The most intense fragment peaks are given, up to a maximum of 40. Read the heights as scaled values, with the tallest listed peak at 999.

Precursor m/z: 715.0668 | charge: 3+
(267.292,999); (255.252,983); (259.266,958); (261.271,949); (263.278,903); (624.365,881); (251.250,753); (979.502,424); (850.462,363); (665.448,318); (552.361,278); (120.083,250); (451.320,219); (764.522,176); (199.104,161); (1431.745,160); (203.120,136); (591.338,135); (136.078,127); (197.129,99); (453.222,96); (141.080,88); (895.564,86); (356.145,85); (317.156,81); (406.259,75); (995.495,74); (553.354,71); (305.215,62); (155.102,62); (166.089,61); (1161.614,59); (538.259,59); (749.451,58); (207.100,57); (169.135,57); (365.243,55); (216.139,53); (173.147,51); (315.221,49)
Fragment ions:
ion	m/z
y1 +K(+304.21)	451.320
b3 +(+304.21)-SAQ	591.338
b6 +FQE	995.495
imm. F	120.083
tag ion	305.215
Potential peptides:
1) (+304.21)-SAQFQELLQDLDK(+304.21): 60%
2) (+304.21)-TPVFGPEEQVRM(+15.99)K(+304.21) picked at isotope +1: 5%
Observed mass: 2142.179 Da
Probable second peptide in the scan: (+304.21)-TFAPEEISAMVLTK(+304.21) (3+, m/z 715.74): b3 624.365, y3 665.448, y4 764.522, b5 850.462, y5 895.564, b6 979.502

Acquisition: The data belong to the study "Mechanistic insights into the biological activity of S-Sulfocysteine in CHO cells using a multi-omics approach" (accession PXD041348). Source species: Cricetulus griseus. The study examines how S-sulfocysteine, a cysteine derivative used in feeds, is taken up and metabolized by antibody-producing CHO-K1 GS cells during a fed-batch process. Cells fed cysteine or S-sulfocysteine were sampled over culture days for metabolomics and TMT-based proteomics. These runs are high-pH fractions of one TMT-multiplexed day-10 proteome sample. Recorded for this sample: run type: fraction series; strain: CHO-K1 GS; material: cells; extract: tryptic peptides, high pH reversed-phase fraction; fraction: fraction 3. The enzyme used for digestion was trypsin. The mass spectrometer used for acquisition was timsTOF Pro.